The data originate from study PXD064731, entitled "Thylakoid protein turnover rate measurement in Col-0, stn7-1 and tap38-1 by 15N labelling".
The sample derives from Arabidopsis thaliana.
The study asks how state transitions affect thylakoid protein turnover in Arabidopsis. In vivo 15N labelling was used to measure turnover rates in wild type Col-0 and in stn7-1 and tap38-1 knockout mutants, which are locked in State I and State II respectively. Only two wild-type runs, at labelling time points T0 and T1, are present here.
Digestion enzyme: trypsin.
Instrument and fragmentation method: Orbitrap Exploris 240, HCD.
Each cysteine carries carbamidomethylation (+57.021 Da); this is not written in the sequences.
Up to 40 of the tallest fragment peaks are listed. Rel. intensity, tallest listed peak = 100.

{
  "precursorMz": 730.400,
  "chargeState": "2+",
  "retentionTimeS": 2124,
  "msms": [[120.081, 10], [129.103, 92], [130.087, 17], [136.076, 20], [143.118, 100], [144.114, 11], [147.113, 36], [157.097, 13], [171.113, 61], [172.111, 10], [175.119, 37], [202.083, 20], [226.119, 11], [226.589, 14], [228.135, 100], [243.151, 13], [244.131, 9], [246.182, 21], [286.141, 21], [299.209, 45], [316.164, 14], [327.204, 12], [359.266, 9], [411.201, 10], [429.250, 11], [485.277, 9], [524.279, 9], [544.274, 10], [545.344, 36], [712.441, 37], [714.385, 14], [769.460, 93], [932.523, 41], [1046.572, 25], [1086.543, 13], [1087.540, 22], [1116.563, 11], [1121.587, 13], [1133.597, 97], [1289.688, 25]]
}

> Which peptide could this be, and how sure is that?
AVGVSNYGPQQLVK 99%

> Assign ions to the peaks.
147.113 y1, 246.182 y2, 359.266 y3, 712.441 y6, 769.460 y7, 932.523 y8, 1046.572 y9, 1133.597 y10, 1289.688 y12, 171.113 b2, 228.135 b3, 327.204 b4, 129.103 y1-H2O, 130.087 y1-NH3, 1116.563 y10-NH3, 143.118 a2, 299.209 a4, 157.097 int. VG, 202.083 int. SN, 226.119 int. PQ, 244.131 int. GVS, 411.201 int. GPQQ, 136.076 Imm-Y

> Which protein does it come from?
Pyridoxal reductase, chloroplastic (PLR1, Q56Y42), residues 193 to 206; it is shared, with other genes numbering 3.

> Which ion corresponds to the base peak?
What appears at m/z 143.118 is a2, namely the first 2 residues (AV), charge 1+, minus CO.

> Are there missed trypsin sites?
No missed cleavages.